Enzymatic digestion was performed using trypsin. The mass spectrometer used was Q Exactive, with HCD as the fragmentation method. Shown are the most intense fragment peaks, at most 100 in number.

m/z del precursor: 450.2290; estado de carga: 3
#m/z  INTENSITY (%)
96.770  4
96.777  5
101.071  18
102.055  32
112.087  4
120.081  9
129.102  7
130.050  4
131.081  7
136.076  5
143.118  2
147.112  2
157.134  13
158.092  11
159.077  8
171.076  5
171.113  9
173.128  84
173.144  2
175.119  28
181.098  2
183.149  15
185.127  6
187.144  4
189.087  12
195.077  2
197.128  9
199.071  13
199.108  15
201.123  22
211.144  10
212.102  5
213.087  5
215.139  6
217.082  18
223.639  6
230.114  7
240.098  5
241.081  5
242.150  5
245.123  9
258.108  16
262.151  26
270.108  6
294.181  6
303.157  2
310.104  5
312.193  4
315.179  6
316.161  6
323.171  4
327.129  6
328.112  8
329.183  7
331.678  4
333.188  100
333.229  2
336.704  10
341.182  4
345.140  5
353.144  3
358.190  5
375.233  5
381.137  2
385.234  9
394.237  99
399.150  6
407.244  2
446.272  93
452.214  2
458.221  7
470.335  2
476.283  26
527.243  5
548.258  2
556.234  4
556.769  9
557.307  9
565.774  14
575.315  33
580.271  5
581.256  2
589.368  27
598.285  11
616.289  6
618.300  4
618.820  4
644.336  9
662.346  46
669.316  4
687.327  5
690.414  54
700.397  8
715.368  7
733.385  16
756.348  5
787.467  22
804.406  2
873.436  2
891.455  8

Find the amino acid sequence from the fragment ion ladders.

The neutral mass of the precursor (m/z 450.2290, 3+) is 1347.665 Da.

y series from the C-terminal end, starting value H2O + H+ (19.018):
y1 175.119: +156.101 = R
y2 262.151: +87.032 = S
y3 333.188: +71.037 = A
y4 446.272: +113.084 = L/I
y5 575.315: +129.043 = E
y6 662.346: +87.031 = S
y7 733.385: +71.039 = A
y9 891.455: +158.070 = a gap consistent with A + S, or G + T
MH+ exceeds the last y ion by 457.22, corresponding to a gap that this step does not resolve

b series, N-terminal end first, starting from the mass of a proton (1.007):
b2 201.123: +200.116 = a gap consistent with L/I + S, or T + V
b3 329.183: +128.060 = Q
b4 458.221: +129.038 = E
b6 616.289: +158.068 = a gap consistent with A + S, or G + T
b7 687.327: +71.038 = A

These steps get as far as <gap 200.116>QE<gap 158.068>ASELASR, leaving the gaps open. L is written for L/I.

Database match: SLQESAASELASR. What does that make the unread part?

200.116: SL, 200.116 by calculation
158.068: SA, 158.069 by calculation
Total: 1347.663 Da calculated, 1347.665 Da from the precursor.

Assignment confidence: very strong, 99%
Peak labels: y3 at 333.19 | y4 at 446.27 | a2 at 173.13 | y6 at 662.35 | y5 at 575.32 | immonium E at 102.06 | y1 at 175.12 | y2 at 262.15 | b2 at 201.12 | immonium Q at 101.07 | internal ES at 217.08 | internal QE at 258.11 | y7 at 733.39 | y11-H2O^2+ at 565.77 | internal LA-CO at 157.13 | internal ES-H2O at 199.07 | internal ES-CO at 189.09 | b6-H2O at 598.29 | y1-NH3 at 158.09 | y2-NH3 at 245.12 | y6-H2O at 644.34 | y5-H2O at 557.31 | internal SA at 159.08 | y9 at 891.46 | internal SA-CO at 131.08 | b3 at 329.18 | internal SAA at 230.11 | y7-H2O at 715.37 | b4 at 458.22 | y4^2+ at 223.64 | y3-H2O at 315.18 | y3-NH3 at 316.16 | b6 at 616.29 | internal QES-H2O at 327.13 | internal LA at 185.13 | internal QES at 345.14 | internal SAA-H2O at 212.10 | b7 at 687.33 | y7-H2O^2+ at 358.19 | b5-H2O at 527.24 | b8-H2O at 756.35 | internal QE-H2O at 240.10 | internal LQ at 242.15 | y6^2+ at 331.68 | b7-H2O at 669.32 | immonium R-NH3 at 112.09 | y9-H2O at 873.44